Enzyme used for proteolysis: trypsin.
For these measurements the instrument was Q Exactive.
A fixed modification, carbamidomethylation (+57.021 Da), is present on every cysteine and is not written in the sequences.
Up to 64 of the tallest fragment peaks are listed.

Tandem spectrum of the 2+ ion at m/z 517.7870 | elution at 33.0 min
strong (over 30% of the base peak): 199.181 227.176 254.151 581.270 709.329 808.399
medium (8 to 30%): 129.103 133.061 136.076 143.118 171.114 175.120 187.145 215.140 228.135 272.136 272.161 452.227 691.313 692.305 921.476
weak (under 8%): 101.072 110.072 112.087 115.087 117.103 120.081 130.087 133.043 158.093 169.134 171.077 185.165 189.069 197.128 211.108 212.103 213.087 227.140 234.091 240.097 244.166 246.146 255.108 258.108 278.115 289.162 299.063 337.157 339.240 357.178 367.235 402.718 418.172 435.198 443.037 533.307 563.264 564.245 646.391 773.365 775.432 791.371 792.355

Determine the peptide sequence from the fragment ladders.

Precursor at m/z 517.7870 and 2+, hence neutral mass 1033.559 Da.

With water plus a proton (19.018) as the starting point, the y ladder from the C-terminus reads:
y1 175.120: +156.102 = R
y2 289.162: +114.042 = N
y3 452.227: +163.065 = Y
y4 581.270: +129.043 = E
y5 709.329: +128.059 = Q
y6 808.399: +99.070 = V
y7 921.476: +113.077 = L/I
Subtract the last y ion from the whole peptide (MH+): 113.09 = L/I

The matching sequence is LIVQEYNR, which has a calculated mass of 1033.556 Da. The ladders do not distinguish L from I.

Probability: 99%
Labelled peaks: 808.40 y(6), 199.18 a(2), 709.33 y(5), 227.18 b(2), 581.27 y(4), 175.12 y(1), 692.31 y(5)-NH3, 452.23 y(3), 691.31 y(5)-H2O, 136.08 Y immonium, 228.14 internal-VQ, 272.14 y(2)-NH3, 921.48 y(7), 357.18 internal-VQE, 158.09 y(1)-NH3, 289.16 y(2), 112.09 R-NH3 immonium, 435.20 y(3)-NH3, 258.11 internal-QE, 101.07 Q immonium, 791.37 y(6)-NH3, 240.10 internal-QE-H2O, 278.12 internal-YN, 564.25 y(4)-NH3, 563.26 y(4)-H2O